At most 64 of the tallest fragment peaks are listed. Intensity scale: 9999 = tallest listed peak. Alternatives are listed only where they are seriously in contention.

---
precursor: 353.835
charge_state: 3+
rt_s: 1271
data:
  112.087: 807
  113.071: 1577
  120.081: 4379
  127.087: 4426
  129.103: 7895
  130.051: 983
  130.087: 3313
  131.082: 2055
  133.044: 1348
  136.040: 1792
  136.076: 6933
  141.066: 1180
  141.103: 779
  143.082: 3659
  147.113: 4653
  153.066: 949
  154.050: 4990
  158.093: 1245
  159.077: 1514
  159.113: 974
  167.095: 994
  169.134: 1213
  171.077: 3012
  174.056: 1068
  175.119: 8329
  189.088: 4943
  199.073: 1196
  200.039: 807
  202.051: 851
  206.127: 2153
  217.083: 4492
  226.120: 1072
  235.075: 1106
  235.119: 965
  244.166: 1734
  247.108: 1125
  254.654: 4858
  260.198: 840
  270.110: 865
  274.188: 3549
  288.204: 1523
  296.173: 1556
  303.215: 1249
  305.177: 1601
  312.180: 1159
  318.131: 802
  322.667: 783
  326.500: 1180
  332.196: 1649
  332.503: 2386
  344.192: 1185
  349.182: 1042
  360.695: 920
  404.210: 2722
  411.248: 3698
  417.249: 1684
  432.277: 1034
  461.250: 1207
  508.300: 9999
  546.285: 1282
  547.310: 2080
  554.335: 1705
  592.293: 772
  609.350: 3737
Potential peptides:
* SM[+15.9949]SETPHVR: very high
Modifications: oxidation on M2
Cleavages seen: 6 of 8
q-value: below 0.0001
From protein: Strictosidine synthase conserved region domain-containing protein (A0A8R2APC6)
Observed mass: 1058.483 Da
Order taken from the database: S1-M2, S3-E4
Fragment matches: 112.087 Imm-R-NH3 | 158.093 y1-NH3 | 171.077 b2-CH4SO | 175.119 y1 | 206.127 y3 2+ | 235.075 b2 | 254.654 y4 2+ | 274.188 y2 | 296.173 y5-H2O 2+ | 305.177 y5 2+ | 318.131 internal SET | 332.503 parent-CH4SO 3+ | 360.695 y6-H2O 2+ | 404.210 y7-H2O 2+ | 411.248 y3 | 508.300 y4 | 609.350 y5

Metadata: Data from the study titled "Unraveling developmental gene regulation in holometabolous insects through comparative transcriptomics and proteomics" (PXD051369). The sample is from Bombyx mori. The sample: material: whole animal; time: pupa, day 3 post-pupation; stage: pupa. Proteins were proteolysed with trypsin. The instrument in this experiment was Orbitrap Exploris 480; ions were fragmented by HCD.